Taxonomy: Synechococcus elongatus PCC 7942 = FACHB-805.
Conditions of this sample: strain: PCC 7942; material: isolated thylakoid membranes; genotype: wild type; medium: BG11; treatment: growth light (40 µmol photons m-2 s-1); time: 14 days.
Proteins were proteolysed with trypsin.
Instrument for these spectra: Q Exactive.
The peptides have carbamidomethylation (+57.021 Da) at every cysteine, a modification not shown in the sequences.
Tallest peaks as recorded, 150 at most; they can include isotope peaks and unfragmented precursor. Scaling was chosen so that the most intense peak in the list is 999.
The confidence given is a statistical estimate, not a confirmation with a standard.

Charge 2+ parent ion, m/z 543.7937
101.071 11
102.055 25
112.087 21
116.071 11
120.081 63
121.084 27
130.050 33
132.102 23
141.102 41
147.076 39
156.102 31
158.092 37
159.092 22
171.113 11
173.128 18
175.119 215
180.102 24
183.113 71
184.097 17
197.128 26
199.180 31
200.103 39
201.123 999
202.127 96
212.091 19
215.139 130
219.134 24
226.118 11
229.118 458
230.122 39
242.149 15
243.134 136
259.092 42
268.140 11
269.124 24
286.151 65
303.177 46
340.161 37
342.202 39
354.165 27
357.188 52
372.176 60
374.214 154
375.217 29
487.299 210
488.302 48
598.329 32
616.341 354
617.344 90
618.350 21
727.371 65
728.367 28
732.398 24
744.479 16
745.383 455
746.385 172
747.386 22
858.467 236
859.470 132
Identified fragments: y1 +R = 175.119, y2 +Q = 303.177, y3 +A = 374.214, y4 +I = 487.299, y5 +E = 616.341, y6 +E = 745.383, y7 +L = 858.467, b2 +DL = 229.118, b3 +L = 342.202, y1-NH3 = 158.092, y2-NH3 = 286.151, y3-NH3 = 357.188, y5-H2O = 598.329, y6-H2O = 727.371, a2 = 201.123, internal AQ = 200.103, internal LE-CO = 215.139, internal LE = 243.134, internal EE = 259.092, internal LEE-H2O = 354.165, internal LEE = 372.176, immonium Q = 101.071, immonium E = 102.055, immonium R-NH3 = 112.087, a2 13C = 202.127, b2 13C = 230.122, y3 13C = 375.217, y4 13C = 488.302, y5 13C = 617.344, y5 13C2 = 618.350, y6 13C = 746.385, y6 13C2 = 747.386, y7 13C = 859.470
Peptide call: DLLEEIAQR (confident, 99%)
Modifications: none
Molecular formula: C46H79N13O17
Calculated monoisotopic mass: 1085.5717 Da
Precursor mass error: +1.1 ppm
Explained intensity: 87%
Backbone bonds with an ion: 7 of 8
Precursor neutral mass: 1085.573 Da